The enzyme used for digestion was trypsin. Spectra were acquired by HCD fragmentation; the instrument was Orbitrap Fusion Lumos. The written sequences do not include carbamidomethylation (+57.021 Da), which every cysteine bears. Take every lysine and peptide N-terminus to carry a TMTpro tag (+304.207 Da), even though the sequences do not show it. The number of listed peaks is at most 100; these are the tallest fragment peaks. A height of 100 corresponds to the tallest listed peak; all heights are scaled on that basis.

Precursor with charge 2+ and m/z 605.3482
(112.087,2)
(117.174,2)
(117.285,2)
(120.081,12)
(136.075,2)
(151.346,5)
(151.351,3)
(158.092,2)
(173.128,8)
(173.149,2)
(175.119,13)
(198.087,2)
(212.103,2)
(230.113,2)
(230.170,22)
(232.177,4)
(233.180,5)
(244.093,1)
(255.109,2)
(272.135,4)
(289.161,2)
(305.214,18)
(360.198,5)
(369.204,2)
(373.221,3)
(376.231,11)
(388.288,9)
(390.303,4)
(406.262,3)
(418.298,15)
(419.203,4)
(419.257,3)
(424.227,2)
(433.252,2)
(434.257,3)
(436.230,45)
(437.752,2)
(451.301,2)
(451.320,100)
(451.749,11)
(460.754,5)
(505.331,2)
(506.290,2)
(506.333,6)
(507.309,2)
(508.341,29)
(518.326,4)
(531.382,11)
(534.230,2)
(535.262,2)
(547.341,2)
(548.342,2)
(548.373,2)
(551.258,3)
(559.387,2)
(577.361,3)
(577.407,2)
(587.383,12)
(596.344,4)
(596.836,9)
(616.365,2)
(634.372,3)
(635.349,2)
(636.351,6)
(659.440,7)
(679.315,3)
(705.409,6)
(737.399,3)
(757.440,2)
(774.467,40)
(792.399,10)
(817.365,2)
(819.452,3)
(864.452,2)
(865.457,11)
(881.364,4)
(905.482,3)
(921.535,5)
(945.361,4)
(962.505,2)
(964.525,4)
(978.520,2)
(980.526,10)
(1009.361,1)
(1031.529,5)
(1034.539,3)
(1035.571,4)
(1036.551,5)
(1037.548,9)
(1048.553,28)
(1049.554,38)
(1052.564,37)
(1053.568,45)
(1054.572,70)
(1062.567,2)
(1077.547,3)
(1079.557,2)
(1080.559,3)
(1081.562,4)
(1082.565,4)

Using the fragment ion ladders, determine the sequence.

The precursor at m/z 605.3482 with charge 2+ has a neutral mass of 1208.682 Da.

For the y series, read from the C-terminus and start from water plus a proton (19.018):
y1 175.119: +156.101 = R
y2 289.161: +114.042 = N
y3 436.230: +147.069 = F
y4 551.258: +115.028 = D
y5 679.315: +128.057 = Q
y6 792.399: +113.084 = L/I
MH+ minus the last y ion: 417.29 = L/I with the terminal +304.21

b series read N-terminus first; origin at a proton (1.007):
b1 418.298: +417.291 = L/I with the terminal +304.21
b2 531.382: +113.084 = L/I
b3 659.440: +128.058 = Q
b4 774.467: +115.027 = D
b5 921.535: +147.068 = F
b6 1035.571: +114.036 = N
Last b ion to MH+ minus water: 156.11 = R

Peptide matched to the spectrum: LLQDFNR, computed mass 1208.684 Da. The mass differences alone cannot distinguish L from I.

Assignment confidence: 99%
Ions assigned: 112.087 = immonium R-NH3, 120.081 = immonium F, 158.092 = y1-NH3, 175.119 = y1, 272.135 = y2-NH3, 289.161 = y2, 305.214 = whole tag, 390.303 = a1, 418.298 = b1, 419.203 = y3-NH3, 436.230 = y3, 531.382 = b2, 534.230 = y4-NH3, 551.258 = y4, 596.344 = prec-H2O++, 596.836 = prec-NH3++, 659.440 = b3, 679.315 = y5, 757.440 = b4-NH3, 774.467 = b4, 792.399 = y6, 921.535 = b5, 1035.571 = b6